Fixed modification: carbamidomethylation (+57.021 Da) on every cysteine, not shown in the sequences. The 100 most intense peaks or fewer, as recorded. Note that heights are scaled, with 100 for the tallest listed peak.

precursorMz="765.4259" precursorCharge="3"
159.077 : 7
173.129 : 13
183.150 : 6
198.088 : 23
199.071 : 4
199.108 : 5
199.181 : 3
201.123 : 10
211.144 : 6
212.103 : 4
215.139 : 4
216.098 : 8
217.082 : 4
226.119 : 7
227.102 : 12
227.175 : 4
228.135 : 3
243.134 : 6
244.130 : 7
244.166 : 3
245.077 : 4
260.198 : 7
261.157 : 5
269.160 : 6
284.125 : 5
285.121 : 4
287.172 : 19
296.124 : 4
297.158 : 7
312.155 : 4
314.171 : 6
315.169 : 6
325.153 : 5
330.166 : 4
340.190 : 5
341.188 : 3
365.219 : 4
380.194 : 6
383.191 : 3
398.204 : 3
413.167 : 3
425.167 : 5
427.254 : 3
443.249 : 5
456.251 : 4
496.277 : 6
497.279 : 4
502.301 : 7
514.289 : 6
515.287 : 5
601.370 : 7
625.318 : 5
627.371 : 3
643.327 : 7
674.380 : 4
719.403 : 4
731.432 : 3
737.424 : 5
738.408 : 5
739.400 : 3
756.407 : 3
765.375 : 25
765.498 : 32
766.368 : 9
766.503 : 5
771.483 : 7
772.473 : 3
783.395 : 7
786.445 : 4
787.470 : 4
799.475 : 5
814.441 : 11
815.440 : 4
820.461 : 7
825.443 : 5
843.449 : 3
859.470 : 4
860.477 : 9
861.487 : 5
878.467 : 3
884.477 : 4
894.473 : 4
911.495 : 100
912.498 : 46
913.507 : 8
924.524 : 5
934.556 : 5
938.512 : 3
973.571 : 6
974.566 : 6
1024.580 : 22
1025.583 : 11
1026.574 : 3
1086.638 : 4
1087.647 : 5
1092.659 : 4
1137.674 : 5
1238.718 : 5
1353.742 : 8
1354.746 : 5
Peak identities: y7 (814.44), y8 (911.50), y8^2+ (456.25), y9 (1024.58), y10 (1137.67), y11 (1238.72), y12 (1353.74), b2 (159.08), b3 (216.10), b4 (315.17), y2-18 (244.13), y8-17 (894.47), y15-17^2+ (825.44), y17-17^2+ (938.51), b3-18 (198.09), b4-18 (297.16), b8-18 (739.40), a4 (287.17), LDT-18 internal (312.16), LEA internal (314.17), LDT internal (330.17), LLEA internal (427.25), SLLE internal (443.25), y7 iso1 (815.44), y8 iso1 (912.50), y8 iso2 (913.51), y9 iso1 (1025.58), y12 iso1 (1354.75)
Suggested sequence: ASGVSLLEALDTILPPTRPTDK (0.90)
PTMs: none; Elemental formula: C101H172N26O34; Precursor error: +1.3 ppm; Explained intensity: 45%; From protein: Elongation factor 1-alpha 2 (EEF1A2, Q05639); Protein positions: 223-244; Observed mass: 2293.256 Da; Order taken from the database: A1-S2, S5-L10, P16-K22

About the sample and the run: Origin (species): Homo sapiens. Conditions of this sample: material: cell line; strain: OVCAR5. Acquired with HCD fragmentation.